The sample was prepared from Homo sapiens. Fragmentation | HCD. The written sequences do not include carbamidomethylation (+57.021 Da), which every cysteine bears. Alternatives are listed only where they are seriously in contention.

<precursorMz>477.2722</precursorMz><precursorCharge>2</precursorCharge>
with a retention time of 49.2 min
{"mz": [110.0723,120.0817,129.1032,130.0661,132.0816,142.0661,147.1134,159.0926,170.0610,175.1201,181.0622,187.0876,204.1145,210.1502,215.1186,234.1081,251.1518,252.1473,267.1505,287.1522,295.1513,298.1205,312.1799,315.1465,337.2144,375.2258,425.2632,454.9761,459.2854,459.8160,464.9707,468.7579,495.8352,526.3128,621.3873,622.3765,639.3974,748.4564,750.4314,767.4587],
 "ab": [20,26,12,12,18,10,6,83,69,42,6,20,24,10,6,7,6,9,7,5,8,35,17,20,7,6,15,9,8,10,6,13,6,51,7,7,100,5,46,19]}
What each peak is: y1 (175.1201), y2 (312.1799), y3 (425.2632), y4 (526.3128), y5 (639.3974), y6 (767.4587), b2 (315.1465), y2-NH3 (295.1513), y5-H2O (621.3873), y5-NH3 (622.3765), y6-NH3 (750.4314), y6-H2O++ (375.2258), b2-NH3 (298.1205), a2 (287.1522), prec-NH3++ (468.7579), int LH (251.1518), H immonium (110.0723), W immonium (159.0926)
Top candidate: WQLTLHR, secure, 99%
PTMs: none
Formula: C44H68N14O10
Theoretical neutral mass: 952.5243 Da
Precursor error: +5.8 ppm
Matched intensity: 63%
Bonds covered: 6 of 6
From protein: Zinc finger and BTB domain-containing protein 39 (ZBTB39, O15060)
Stretches of unproven order: none